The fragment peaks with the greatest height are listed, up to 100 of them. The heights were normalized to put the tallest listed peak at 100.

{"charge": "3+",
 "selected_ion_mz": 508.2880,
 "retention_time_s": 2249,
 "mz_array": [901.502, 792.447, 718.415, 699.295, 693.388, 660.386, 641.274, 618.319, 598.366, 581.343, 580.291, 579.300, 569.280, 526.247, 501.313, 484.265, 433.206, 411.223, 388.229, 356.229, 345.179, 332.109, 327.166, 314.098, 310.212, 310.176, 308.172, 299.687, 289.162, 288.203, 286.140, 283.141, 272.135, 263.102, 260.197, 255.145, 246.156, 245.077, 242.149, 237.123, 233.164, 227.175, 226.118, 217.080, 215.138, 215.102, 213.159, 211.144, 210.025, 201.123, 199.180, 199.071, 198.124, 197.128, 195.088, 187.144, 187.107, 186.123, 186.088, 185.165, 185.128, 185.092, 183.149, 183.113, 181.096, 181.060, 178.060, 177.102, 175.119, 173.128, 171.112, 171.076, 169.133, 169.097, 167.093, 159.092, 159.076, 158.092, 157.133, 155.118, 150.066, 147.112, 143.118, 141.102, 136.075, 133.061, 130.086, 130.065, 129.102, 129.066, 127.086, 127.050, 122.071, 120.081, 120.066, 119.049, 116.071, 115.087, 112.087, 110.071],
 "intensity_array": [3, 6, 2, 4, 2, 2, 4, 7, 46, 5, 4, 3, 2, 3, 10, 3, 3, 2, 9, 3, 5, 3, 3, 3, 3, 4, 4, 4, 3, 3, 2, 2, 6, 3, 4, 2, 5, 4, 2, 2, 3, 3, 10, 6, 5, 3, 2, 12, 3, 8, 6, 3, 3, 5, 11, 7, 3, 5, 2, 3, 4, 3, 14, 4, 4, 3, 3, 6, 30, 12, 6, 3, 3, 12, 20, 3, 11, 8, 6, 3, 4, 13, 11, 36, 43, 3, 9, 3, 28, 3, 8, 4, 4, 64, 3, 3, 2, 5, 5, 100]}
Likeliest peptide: K[+57.0215]GLFDLGHPLVNR
Confidence: about even
Other contenders: [+57.0215]-KGLFDLGHPLVNR (less likely)
Annotation, assuming the first: H immonium = 110.071, F immonium = 120.081, y5 = 598.366, y1 = 175.119, b2-NH3 = 226.118, y4 = 501.313, y3 = 388.229, y1-NH3 = 158.092, b5 = 618.319, y7 = 792.447, y2-NH3 = 272.135, y5-NH3 = 581.343, R-NH3 immonium = 112.087, internal LGH = 308.172, y5^2+ = 299.687, b3 = 356.229, y2 = 289.162, internal GLFD = 433.206, internal PLV = 310.212, internal DLG = 286.140

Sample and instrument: Digestion: trypsin. Precursors were fragmented using HCD.